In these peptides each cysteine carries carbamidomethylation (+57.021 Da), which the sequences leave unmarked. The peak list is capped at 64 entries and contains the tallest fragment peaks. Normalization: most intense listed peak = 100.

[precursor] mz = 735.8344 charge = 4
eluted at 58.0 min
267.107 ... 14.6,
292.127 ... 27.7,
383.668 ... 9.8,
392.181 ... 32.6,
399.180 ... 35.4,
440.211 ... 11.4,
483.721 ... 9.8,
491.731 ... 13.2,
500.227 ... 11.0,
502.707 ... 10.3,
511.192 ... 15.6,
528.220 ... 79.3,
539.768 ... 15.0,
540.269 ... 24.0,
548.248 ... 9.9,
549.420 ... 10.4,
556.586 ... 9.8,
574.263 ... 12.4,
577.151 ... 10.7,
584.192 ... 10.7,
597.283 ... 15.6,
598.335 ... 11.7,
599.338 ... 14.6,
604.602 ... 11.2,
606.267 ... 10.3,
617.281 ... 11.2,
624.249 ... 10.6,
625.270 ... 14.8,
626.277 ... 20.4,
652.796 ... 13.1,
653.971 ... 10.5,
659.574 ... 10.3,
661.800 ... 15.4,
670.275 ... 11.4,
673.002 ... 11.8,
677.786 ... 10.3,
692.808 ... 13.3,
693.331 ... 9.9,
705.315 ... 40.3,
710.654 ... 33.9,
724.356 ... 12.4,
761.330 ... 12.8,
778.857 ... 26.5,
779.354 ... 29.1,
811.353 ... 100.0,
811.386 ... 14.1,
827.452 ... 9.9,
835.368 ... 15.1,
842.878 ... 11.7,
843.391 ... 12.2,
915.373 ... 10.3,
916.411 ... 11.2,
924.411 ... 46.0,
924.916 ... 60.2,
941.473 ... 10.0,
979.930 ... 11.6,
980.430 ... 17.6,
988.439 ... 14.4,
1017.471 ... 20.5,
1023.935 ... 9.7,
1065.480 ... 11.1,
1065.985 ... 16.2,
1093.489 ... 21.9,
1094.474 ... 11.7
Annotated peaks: 267.11 = HE internal, 292.13 = QY internal, 392.18 = VEY internal, 399.18 = b3, 500.23 = a4, 511.19 = b4-NH3, 528.22 = b4, 539.77 = y8 2+, 574.26 = PGQYQ internal, 597.28 = y9 2+, 598.34 = y4, 625.27 = b5, 652.80 = y10-H2O 2+, 661.80 = y10 2+, 692.81 = b11 2+, 705.32 = y11 2+, 710.65 = y17 3+, 778.86 = y12 2+, 779.35 = y12 2+ 13C, 811.35 = b6, 842.88 = y13 2+, 924.41 = y14 2+, 924.92 = y14 2+ 13C, 941.47 = y7, 979.93 = y15-NH3 2+, 980.43 = y15-NH3 2+ 13C, 988.44 = y15 2+, 1065.48 = y17 2+, 1065.99 = y17 2+ 13C, 1093.49 = b9
Putative peptide: NFHEPWPGQYQFSEDHDVEYFLR
How sure: confident, 99%
Elemental formula: C137H178N34O40
Calculated monoisotopic mass: 2939.2940 Da
Precursor mass error: +4.9 ppm
Explained intensity: 65%
Cleavages seen: 14 of 22
Protein match: Beta-galactosidase (GLB1, P16278)
Order taken from the database: N1-H3, P7-G8, D17-E19, Y20-R23

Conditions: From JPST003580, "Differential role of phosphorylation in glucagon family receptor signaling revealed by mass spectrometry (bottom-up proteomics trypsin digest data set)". Sample origin: Homo sapiens. Conditions of this sample: strain: FreeStyle 293-F; material: cells; treatment: glucagon (1-29); dose: 1 µM; time: 10 min. Protease for the digest: trypsin.